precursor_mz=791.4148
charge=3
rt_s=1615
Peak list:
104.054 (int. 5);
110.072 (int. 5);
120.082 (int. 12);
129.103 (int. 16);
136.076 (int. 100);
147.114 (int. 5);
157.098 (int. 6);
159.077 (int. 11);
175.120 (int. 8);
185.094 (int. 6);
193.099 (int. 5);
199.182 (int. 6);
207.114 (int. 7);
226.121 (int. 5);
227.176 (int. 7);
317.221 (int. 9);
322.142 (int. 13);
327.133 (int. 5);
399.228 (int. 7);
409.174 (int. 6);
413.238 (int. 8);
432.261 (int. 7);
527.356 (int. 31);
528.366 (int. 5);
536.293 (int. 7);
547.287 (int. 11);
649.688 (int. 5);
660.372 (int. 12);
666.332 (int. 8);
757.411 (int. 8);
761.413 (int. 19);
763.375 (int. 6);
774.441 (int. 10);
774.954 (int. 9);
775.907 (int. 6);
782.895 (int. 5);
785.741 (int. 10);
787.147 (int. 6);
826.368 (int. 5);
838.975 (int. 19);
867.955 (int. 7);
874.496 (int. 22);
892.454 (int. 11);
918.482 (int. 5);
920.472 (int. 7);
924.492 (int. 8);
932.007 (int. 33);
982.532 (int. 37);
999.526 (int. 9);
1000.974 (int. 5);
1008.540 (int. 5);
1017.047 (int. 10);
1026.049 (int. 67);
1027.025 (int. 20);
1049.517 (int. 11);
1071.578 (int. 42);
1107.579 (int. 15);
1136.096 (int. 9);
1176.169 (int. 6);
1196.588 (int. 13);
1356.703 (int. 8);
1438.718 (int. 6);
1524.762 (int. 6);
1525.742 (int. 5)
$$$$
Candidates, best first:
  TGYSTDAETLEELRAAHPLIGK	99%
PTMs: none | Elemental formula: C103H166N28O36 | Calculated monoisotopic mass: 2371.2020 Da | Bond coverage: 10 of 21 | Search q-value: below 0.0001 | From protein: DNA polymerase I (polA, A0A8S0WPX1) | Position in protein: 668-689 | Measured neutral mass: 2371.223 Da | Order not shown by the fragments: E8-H17, P18-L19, I20-G21
Fragment matches: [(136.076, "Y immonium"), (1026.049, "y19++"), (982.532, "y18++"), (932.007, "y17++"), (527.356, "y5"), (874.496, "y16++"), (838.975, "y15++"), (129.103, "y1-H2O"), (1107.579, "y20++"), (322.142, "b3"), (159.077, "b2"), (785.741, "precursor-NH3+++"), (1017.047, "y19-H2O++"), (317.221, "y3"), (1136.096, "y21++"), (227.176, "internal-LI"), (409.174, "b4"), (199.182, "internal-LI-CO"), (147.114, "y1"), (110.072, "H immonium")]

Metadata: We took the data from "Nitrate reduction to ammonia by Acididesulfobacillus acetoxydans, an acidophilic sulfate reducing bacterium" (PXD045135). The sample under study is from Acididesulfobacillus acetoxydans. Experimental condition: strain: DSM 29876; material: cells; medium: anoxic basal medium with glycerol and yeast extract; time: mid-exponential phase; treatment: sulfate as electron acceptor (20 mM sulfate). Proteins were cut into peptides with trypsin. Acquired on Orbitrap Exploris 480 with HCD.